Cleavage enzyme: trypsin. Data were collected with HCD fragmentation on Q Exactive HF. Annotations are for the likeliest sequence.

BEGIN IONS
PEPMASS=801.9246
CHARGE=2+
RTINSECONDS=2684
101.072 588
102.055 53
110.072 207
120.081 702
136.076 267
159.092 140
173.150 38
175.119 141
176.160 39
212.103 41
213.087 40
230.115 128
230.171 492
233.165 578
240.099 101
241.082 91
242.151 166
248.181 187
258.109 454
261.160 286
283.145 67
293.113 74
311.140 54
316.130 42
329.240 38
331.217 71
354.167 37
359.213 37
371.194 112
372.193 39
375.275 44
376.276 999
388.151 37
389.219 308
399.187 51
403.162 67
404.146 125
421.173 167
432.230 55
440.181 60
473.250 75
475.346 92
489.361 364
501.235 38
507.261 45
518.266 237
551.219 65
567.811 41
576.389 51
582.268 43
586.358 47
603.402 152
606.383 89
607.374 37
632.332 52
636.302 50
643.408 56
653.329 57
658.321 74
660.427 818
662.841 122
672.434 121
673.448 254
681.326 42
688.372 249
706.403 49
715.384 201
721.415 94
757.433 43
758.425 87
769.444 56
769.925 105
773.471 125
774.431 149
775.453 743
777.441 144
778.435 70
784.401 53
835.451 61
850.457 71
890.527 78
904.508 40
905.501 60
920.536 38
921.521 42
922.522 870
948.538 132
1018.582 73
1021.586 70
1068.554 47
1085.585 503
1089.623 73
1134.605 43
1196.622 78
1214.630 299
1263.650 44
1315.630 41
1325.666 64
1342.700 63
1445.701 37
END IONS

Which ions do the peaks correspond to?
376.276 → y1 +K(tmt)
489.361 → y2 +L
603.402 → y3 +N
660.427 → y4 +G
775.453 → y5 +D
922.522 → y6 +F
1085.585 → y7 +Y
1214.630 → y8 +E
261.160 → b2 +FL
389.219 → b3 +Q
518.266 → b4 +E
681.326 → b5 +Y
758.425 → y5-NH3
904.508 → y6-H2O
905.501 → y6-NH3
1068.554 → y7-NH3
1196.622 → y8-H2O
1325.666 → y9-NH3
662.841 → y9-H2O²⁺
372.193 → b3-NH3
501.235 → b4-NH3
233.165 → a2
653.329 → a5
230.115 → internal-QE-CO
240.099 → internal-QE-H2O
242.151 → internal-LQ
258.109 → internal-QE
283.145 → internal-YF-CO
293.113 → internal-EY
311.140 → internal-YF
371.194 → internal-LQE
403.162 → internal-QEY-H2O
421.173 → internal-QEY
440.181 → internal-EYF
101.072 → immonium Q
102.055 → immonium E
120.081 → immonium F
136.076 → immonium Y
230.171 → intact tag

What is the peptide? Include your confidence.
FLQEYFDGNLK(tmt), confident

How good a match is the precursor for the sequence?
The deviation from the calculated m/z of 801.9219 is +3.4 ppm.

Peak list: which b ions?
b2, b3, b4 and b5.

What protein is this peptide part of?
Protein disulfide-isomerase A3 (Pdia3, P11598), residues 352 to 362.

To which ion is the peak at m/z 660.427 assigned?
The ion y4 gives the peak at m/z 660.427; it corresponds to the last 4 residues (GNLK), charge 1+.